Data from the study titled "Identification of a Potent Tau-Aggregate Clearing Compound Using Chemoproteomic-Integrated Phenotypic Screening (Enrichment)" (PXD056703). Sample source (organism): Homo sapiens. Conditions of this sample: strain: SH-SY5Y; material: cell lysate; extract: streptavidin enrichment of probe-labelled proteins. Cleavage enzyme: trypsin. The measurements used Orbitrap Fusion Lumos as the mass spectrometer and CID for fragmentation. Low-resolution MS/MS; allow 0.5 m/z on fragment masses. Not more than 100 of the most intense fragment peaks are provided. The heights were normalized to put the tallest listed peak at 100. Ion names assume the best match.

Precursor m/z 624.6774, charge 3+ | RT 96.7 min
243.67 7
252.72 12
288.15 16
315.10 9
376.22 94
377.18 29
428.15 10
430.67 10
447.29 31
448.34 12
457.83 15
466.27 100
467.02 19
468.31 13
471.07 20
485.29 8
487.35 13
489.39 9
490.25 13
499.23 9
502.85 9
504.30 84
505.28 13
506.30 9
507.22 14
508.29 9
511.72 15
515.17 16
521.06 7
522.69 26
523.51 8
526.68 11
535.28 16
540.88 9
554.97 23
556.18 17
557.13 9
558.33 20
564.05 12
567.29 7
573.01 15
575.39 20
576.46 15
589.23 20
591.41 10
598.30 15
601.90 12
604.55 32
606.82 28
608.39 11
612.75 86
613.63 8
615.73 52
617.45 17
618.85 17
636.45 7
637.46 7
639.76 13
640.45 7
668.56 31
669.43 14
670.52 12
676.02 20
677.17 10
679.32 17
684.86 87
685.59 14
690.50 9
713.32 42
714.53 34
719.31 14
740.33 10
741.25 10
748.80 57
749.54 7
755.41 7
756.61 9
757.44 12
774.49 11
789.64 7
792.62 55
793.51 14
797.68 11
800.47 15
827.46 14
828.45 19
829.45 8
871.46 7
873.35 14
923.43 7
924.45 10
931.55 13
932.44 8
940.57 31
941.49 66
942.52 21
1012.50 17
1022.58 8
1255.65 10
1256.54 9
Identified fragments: 376.22 (y1) | 504.30 (y2) | 617.45 (y3) | 931.55 (y6) | 466.27 (y6++) | 558.33 (y8++) | 679.32 (y10++) | 288.15 (b2) | 515.17 (b4) | 757.44 (b6) | 828.45 (b7) | 941.49 (b8) | 1012.50 (b9) | 1255.65 (b11) | 684.86 (b12++) | 748.80 (b13++) | 923.43 (b8-H2O) | 618.85 (precursor-H2O+++) | 377.18 (y1 isotope) | 505.28 (y2 isotope) | 829.45 (b7 isotope) | 932.44 (y6 isotope) | 942.52 (b8 isotope) | 1256.54 (b11 isotope)
Peptide matches: {"WTQVNQAIADQLQK[TMT6plex]": 0.99}
PTMs: a TMT 6/10/11-plex tag on K14
Molecular formula: C80[13C]4H135N22[15N]O25
Precursor mass error: -0.0 ppm
Explained intensity: 39%
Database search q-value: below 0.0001
Neutral mass: 1871.010 Da
Stretches of unproven order: W1-T2, Q3-V4, N5-Q6, D10-Q11